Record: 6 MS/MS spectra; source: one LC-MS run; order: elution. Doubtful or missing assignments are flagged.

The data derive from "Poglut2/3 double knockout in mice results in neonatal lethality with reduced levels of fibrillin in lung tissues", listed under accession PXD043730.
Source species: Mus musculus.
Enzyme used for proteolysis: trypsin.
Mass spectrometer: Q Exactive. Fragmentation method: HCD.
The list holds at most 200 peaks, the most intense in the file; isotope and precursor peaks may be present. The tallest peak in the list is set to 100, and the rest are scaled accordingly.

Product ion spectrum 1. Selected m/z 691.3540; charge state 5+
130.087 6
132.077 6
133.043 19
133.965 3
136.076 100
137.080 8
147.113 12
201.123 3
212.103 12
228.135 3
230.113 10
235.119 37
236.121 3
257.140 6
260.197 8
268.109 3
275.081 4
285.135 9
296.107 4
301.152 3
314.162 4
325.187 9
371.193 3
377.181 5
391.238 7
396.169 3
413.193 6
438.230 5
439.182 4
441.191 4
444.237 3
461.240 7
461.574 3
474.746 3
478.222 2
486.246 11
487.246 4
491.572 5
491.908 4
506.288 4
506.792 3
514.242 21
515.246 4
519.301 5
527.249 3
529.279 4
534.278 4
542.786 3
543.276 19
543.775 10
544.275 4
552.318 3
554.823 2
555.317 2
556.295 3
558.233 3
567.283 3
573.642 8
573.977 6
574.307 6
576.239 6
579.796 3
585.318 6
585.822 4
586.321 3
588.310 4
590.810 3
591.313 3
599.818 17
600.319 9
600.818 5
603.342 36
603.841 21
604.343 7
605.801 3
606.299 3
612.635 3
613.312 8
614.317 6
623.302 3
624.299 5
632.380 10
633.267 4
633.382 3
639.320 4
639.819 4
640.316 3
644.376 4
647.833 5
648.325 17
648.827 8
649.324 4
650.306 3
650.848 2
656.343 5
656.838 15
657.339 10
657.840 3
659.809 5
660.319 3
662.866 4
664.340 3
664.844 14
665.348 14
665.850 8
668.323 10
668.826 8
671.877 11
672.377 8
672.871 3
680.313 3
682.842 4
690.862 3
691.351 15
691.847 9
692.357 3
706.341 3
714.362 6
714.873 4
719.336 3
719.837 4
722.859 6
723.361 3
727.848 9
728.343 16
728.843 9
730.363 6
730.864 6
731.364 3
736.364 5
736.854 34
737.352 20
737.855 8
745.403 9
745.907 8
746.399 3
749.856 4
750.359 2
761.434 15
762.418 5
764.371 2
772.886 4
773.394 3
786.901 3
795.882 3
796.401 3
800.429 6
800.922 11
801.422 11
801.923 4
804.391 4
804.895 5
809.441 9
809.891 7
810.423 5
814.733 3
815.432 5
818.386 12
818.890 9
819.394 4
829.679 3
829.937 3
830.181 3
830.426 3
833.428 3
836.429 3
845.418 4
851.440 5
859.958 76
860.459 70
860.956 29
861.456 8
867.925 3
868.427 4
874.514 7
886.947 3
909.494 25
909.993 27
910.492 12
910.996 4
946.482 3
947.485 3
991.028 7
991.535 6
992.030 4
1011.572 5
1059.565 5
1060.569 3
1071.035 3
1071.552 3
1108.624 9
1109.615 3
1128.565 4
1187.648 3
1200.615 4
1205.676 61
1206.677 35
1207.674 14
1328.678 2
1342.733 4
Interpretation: HPPEN[Deamidated]GKPNILNC[Carbamidomethyl]YVTQFHPPHIEIQMLK [0.98]
Modifications: deamidation on N5 and carbamidomethylation on C13
Intensity explained: 77%
Identified fragments:
130.09  y1-NH3
133.04  immonium C(cam)
136.08  immonium Y
137.08  immonium Y isotope
147.11  y1
201.12  int VT
212.10  int PN
228.14  int NI
230.11  int TQ
235.12  b2
236.12  b2 isotope
257.14  int FH-CO
260.20  y2
275.08  int NC[Carbamidomethyl]
285.14  int FH
301.15  int N[Deamidated]GK
314.16  b3-H2O
325.19  int PNI
371.19  int EIQ
377.18  int TQF
391.24  y3
413.19  int QFH
438.23  b12³⁺
439.18  int PPEN[Deamidated]
478.22  b9-NH3²⁺
491.57  b13³⁺
491.91  b13³⁺ isotope
506.29  y8²⁺
506.79  y8²⁺ isotope
514.24  int TQFH
515.25  int TQFH isotope
519.30  y4
527.25  int PEN[Deamidated]GK
534.28  b10-H2O²⁺
543.28  b10²⁺
543.78  b10²⁺ isotope
544.28  b10²⁺ 2nd isotope
552.32  int PNILN
554.82  y9²⁺
558.23  b5-H2O
573.64  y14³⁺
573.98  y14³⁺ isotope
574.31  y14³⁺ 2nd isotope
576.24  b5
590.81  b11-H2O²⁺
591.31  b11-H2O²⁺ isotope
599.82  b11²⁺
600.32  b11²⁺ isotope
600.82  b11²⁺ 2nd isotope
603.34  y10²⁺
603.84  y10²⁺ isotope
604.34  y10²⁺ 2nd isotope
612.64  b16³⁺
624.30  int PPEN[Deamidated]GK
632.38  y5
633.27  b6
633.38  y5 isotope
647.83  b12-H2O²⁺
648.33  b12-NH3²⁺
648.83  b12-NH3²⁺ isotope
649.32  b12-NH3²⁺ 2nd isotope
656.84  b12²⁺
657.34  b12²⁺ isotope
657.84  b12²⁺ 2nd isotope
662.87  y11-H2O²⁺
671.88  y11²⁺
672.38  y11²⁺ isotope
691.35  p⁵⁺
714.36  y17³⁺
727.85  b13-H2O²⁺
728.34  b13-NH3²⁺
728.84  b13-NH3²⁺ isotope
736.85  b13²⁺
737.35  b13²⁺ isotope
737.86  b13²⁺ 2nd isotope
745.40  y12²⁺
745.91  y12²⁺ isotope
761.43  y6
800.43  y13-H2O²⁺
800.92  y13-NH3²⁺
801.42  y13-NH3²⁺ isotope
801.92  y13-NH3²⁺ 2nd isotope
809.44  y13²⁺
814.73  b21³⁺
818.39  b14²⁺
818.89  b14²⁺ isotope
819.39  b14²⁺ 2nd isotope
851.44  y14-NH3²⁺
859.96  y14²⁺
860.46  y14²⁺ isotope
860.96  y14²⁺ 2nd isotope
861.46  y14²⁺ 3rd isotope
867.93  b15²⁺
868.43  b15²⁺ isotope
874.51  y7
909.49  y15²⁺
909.99  y15²⁺ isotope
910.49  y15²⁺ 2nd isotope
911.00  y15²⁺ 3rd isotope
991.03  y16²⁺
991.54  y16²⁺ isotope
992.03  y16²⁺ 2nd isotope
1011.57  y8
1071.04  y17²⁺
1108.62  y9
1205.68  y10
1206.68  y10 isotope
1207.67  y10 2nd isotope
1342.73  y11

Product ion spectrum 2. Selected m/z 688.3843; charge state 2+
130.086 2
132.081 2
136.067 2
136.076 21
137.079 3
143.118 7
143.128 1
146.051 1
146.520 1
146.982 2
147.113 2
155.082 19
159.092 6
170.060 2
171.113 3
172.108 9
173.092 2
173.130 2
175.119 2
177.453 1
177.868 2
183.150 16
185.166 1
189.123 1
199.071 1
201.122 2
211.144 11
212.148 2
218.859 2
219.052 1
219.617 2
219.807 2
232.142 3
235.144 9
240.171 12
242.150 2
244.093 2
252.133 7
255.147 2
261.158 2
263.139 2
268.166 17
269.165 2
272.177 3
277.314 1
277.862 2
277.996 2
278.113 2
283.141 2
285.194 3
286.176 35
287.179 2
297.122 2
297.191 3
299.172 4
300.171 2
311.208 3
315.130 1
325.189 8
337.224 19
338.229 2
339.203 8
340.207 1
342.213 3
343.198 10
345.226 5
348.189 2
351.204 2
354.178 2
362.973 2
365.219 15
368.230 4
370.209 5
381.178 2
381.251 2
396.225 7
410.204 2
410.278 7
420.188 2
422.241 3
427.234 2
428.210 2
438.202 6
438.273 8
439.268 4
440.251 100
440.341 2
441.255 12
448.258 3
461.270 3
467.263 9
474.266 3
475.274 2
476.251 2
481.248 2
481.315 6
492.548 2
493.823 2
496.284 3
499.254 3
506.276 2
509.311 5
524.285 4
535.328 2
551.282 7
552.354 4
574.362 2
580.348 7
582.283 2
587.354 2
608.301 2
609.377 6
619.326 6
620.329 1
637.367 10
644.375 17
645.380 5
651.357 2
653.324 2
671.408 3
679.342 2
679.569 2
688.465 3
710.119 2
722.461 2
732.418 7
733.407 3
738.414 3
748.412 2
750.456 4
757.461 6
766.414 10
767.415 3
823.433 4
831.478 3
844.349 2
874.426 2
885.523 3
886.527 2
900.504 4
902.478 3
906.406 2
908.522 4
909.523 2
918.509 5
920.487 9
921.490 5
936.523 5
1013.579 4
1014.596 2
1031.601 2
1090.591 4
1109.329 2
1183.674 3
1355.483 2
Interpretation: GLPGIAGALGEPGPLG [0.99]
Modifications: none
Intensity explained: 48%
Identified fragments:
143.12  a2
171.11  b2
189.12  y2
240.17  a3
242.15  int GIA
252.13  int PGP
268.17  b3
286.18  y3
287.18  y3 isotope
297.19  a4
299.17  int GIAG
325.19  b4
339.20  int PGIA
340.21  int PGIA isotope
343.20  y4
365.22  int PGPL
381.18  int EPGP
381.25  int LPGI
396.23  int PGIAG
410.28  a5
438.27  b5
440.25  y5
441.26  y5 isotope
467.26  int PGIAGA
481.32  a6
509.31  b6
551.28  y6-H2O
608.30  y7-H2O
609.38  a8
637.37  b8
722.46  a9
750.46  b9
908.52  a11
909.52  a11 isotope
918.51  b11-H2O
920.49  y11-H2O
921.49  y11-H2O isotope
936.52  b11
1090.59  b13

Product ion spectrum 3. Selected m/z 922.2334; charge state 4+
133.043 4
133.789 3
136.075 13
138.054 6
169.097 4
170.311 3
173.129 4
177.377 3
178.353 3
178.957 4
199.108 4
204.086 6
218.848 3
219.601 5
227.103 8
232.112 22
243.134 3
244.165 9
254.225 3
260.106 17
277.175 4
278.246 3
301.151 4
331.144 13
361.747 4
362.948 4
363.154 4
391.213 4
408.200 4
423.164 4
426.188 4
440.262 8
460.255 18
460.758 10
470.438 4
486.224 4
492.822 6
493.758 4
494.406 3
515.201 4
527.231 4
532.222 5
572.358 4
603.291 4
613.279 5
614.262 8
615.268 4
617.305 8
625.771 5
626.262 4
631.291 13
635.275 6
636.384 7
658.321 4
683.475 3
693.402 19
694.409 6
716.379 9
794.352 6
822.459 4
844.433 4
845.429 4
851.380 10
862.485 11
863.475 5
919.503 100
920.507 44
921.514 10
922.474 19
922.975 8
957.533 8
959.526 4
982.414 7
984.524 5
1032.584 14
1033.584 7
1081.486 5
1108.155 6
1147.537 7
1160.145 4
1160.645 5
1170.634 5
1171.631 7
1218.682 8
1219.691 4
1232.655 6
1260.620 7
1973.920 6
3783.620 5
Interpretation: C[Carbamidomethyl]VASNVYGMAQSVVNLSVHGPPTVSVLPEGPVH[Carbamidomethyl]VK [0.30]; else C[Carbamidomethyl]VASNVYGMAQSVVNLSVHGPPTVSVLPEGPVHVK[Carbamidomethyl] [0.05]
Identified fragments (best match):
133.04  a1
136.08  immonium Y
199.11  int PT
227.10  int PE
232.11  a2
260.11  b2
301.15  int SNV
331.14  b3
391.21  int PVH[Carbamidomethyl]
440.26  y3
460.26  y8²⁺
460.76  y8²⁺ isotope
532.22  b5
603.29  a6
613.28  b6-H2O
614.26  b6-NH3
615.27  b6-NH3 isotope
631.29  b6
636.38  y5
693.40  y6
694.41  y6 isotope
794.35  b7
851.38  b8
919.50  y8
920.51  y8 isotope
921.51  y8 2nd isotope
982.41  b9
1032.58  y9
1033.58  y9 isotope
1160.15  y22²⁺
1160.65  y22²⁺ isotope
1218.68  y11
1219.69  y11 isotope

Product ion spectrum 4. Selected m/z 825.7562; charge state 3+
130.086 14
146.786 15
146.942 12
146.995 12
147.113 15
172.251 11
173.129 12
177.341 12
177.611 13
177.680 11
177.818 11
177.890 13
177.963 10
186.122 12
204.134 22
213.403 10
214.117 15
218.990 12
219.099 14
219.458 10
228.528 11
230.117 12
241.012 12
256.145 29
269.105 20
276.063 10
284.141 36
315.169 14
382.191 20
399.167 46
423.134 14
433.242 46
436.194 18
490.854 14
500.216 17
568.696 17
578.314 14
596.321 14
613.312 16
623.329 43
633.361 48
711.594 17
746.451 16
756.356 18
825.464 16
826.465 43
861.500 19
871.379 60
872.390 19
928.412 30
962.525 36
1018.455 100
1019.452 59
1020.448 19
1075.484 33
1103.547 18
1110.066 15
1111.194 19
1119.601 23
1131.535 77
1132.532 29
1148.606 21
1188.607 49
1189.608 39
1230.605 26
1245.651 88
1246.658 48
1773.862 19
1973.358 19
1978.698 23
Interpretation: no reliable match

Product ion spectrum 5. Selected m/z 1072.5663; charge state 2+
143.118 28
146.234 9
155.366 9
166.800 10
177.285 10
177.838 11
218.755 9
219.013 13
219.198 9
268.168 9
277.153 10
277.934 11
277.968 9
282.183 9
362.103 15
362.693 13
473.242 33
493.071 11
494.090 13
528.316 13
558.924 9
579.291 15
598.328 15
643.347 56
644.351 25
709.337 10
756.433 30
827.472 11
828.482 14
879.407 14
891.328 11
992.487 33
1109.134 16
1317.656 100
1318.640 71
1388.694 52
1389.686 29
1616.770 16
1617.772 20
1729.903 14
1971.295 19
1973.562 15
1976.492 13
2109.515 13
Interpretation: [Carbamidomethyl]-LPFLDIAPLDIGGADQEFR [0.40]
Identified fragments:
143.12  a1
268.17  b2
282.18  int IAP
473.24  int PFLD
528.32  b4
579.29  y4
643.35  b5
644.35  b5 isotope
756.43  b6
827.47  b7
879.41  y8
992.49  y9
1317.66  y12
1388.69  y13
1389.69  y13 isotope
1729.90  y16

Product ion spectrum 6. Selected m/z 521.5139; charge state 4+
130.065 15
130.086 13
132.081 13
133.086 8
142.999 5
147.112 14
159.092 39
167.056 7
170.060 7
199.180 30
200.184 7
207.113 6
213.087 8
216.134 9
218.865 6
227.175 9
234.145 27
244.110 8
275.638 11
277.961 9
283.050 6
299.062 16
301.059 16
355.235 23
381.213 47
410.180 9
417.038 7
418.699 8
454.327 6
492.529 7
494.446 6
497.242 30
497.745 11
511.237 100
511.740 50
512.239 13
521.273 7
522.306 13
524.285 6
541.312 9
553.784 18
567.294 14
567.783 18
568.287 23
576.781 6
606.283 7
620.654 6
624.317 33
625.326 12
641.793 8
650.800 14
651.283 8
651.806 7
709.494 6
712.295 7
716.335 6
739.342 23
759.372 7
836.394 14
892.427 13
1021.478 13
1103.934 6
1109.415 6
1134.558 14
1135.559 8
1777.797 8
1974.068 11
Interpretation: LIQWLEAEIIPDGWFSK and a calcium ion in place of two protons (+37.947 Da), position not fixed by the fragments [0.90]
Identified fragments:
130.09  y1-NH3
147.11  y1
159.09  immonium W
199.18  a2
200.18  a2 isotope
213.09  int PD
216.13  y2-H2O
227.18  b2
234.15  y2
244.11  int GW
275.64  y4-NH3²⁺
355.24  b3
381.21  y3
410.18  y7-NH3²⁺
418.70  y7²⁺
524.29  b4-NH3
541.31  b4
567.29  y4
606.28  y10-H2O²⁺
624.32  y5
625.33  y5 isotope
641.79  y11-H2O²⁺
650.80  y11²⁺
739.34  y6
836.39  y7
1021.48  b8
1134.56  b9
1135.56  b9 isotope